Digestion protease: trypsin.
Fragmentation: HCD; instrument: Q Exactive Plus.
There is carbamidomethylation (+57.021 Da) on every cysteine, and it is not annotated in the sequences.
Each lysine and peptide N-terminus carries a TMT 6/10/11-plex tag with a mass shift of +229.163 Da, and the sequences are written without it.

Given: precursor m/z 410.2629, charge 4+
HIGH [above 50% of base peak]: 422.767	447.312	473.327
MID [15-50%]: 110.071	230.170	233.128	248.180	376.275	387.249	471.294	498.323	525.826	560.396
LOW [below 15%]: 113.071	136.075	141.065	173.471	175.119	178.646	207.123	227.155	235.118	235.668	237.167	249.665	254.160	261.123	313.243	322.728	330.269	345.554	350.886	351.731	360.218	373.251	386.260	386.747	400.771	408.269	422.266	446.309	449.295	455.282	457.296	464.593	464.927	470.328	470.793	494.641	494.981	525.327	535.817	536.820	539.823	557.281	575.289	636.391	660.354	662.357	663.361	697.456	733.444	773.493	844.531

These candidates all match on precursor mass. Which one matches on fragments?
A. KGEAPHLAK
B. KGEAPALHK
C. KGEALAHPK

Answer A: KGEAPHLAK. Count of matched b and y ions: 12 for A, 8 for B and 8 for C.

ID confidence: 99%
Peak annotations: 110.07 -> imm. H, 207.12 -> PH-CO internal, 230.17 -> whole tag, 235.12 -> PH internal, 322.73 -> b(2)++, 360.22 -> b(6)+++, 376.28 -> y(1), 387.25 -> b(3)++, 422.77 -> b(4)++, 447.31 -> y(2), 471.29 -> b(5)++, 539.82 -> b(6)++, 560.40 -> y(3), 697.46 -> y(4), 773.49 -> b(3), 844.53 -> b(4)